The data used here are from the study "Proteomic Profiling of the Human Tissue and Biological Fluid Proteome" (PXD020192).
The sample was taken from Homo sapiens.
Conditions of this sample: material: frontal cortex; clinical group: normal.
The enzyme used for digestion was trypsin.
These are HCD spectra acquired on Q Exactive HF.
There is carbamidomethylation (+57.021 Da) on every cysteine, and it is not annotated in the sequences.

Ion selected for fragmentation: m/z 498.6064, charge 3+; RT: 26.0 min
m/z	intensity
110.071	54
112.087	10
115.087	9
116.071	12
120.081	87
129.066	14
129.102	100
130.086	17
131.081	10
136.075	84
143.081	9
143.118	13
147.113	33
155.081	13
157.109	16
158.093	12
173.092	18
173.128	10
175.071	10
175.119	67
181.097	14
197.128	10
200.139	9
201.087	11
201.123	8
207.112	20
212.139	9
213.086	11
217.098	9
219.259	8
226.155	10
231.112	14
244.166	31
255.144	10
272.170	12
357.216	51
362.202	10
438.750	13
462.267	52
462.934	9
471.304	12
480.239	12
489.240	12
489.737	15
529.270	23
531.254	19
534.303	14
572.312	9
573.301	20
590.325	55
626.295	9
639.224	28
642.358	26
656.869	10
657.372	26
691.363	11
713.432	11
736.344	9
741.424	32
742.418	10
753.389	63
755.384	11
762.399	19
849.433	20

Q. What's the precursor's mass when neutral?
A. Taking the proton mass 1.00728 off the m/z and then multiplying by 3 gives 1492.797 Da.

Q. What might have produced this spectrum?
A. KREDLVYQSTVR
Match confidence: very high, 99%

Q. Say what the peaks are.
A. 175.119 -> y1, 462.267 -> y4, 590.325 -> y5, 753.389 -> y6, 529.270 -> b4, 642.358 -> b5, 741.424 -> b6, 157.109 -> y1-H2O, 158.093 -> y1-NH3, 572.312 -> y5-H2O, 573.301 -> y5-NH3, 713.432 -> a6, 112.087 -> imm(R-NH3), 136.075 -> imm(Y)
Likely interfering peptide: FSATEVTNK, 2+, precursor 498.75. Ions: 147.113 -> y1, 362.202 -> y3, 691.363 -> y6, 762.399 -> y7, 849.433 -> y8